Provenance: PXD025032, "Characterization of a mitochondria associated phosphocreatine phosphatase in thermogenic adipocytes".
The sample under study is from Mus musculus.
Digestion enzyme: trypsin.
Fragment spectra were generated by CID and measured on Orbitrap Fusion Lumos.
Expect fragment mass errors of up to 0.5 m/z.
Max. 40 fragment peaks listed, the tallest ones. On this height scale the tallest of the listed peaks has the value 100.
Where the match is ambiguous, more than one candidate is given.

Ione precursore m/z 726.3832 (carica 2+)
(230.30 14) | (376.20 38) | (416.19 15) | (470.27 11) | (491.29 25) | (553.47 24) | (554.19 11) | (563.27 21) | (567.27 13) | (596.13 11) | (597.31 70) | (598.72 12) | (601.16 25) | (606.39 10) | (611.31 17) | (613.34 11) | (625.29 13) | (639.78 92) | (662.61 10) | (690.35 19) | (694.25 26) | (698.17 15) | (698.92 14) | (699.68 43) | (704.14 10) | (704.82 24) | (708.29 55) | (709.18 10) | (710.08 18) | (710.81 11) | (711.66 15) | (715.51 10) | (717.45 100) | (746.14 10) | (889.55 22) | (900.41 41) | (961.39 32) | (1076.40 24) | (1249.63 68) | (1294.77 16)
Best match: [+229.1629]-GEFPWDDK[+229.1629]
ID confidence: firm
Elemental formula: C62[13C]8H100N12[15N]2O19
Calculated monoisotopic mass: 1450.7498 Da
Backbone bonds with an ion: 5 of 7
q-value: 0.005
Source protein: Mitochondrial inner membrane m-AAA protease component AFG3L1 (Afg3l1, Q920A7)
Precursor neutral mass: 1450.752 Da
Residues the ladder does not order: G1-E2, P4-W5
Fragment ions:
(230.30 14) "?" | (376.20 38) "y(1)" | (416.19 15) "b(2)" | (470.27 11) "?" | (491.29 25) "y(2)" | (553.47 24) "?" | (554.19 11) "?" | (563.27 21) "b(3)" | (567.27 13) "?" | (596.13 11) "?" | (597.31 70) "?" | (598.72 12) "?" | (601.16 25) "?" | (606.39 10) "y(3)" | (611.31 17) "?" | (613.34 11) "?" | (625.29 13) "?" | (639.78 92) "?" | (662.61 10) "?" | (690.35 19) "?" | (694.25 26) "?" | (698.17 15) "?" | (698.92 14) "?" | (699.68 43) "?" | (704.14 10) "?" | (704.82 24) "?" | (708.29 55) "?" | (709.18 10) "?" | (710.08 18) "?" | (710.81 11) "?" | (711.66 15) "?" | (715.51 10) "?" | (717.45 100) "prec-H2O^2+" | (746.14 10) "?" | (889.55 22) "y(5)" | (900.41 41) "?" | (961.39 32) "b(6)" | (1076.40 24) "b(7)" | (1249.63 68) "?" | (1294.77 16) "?"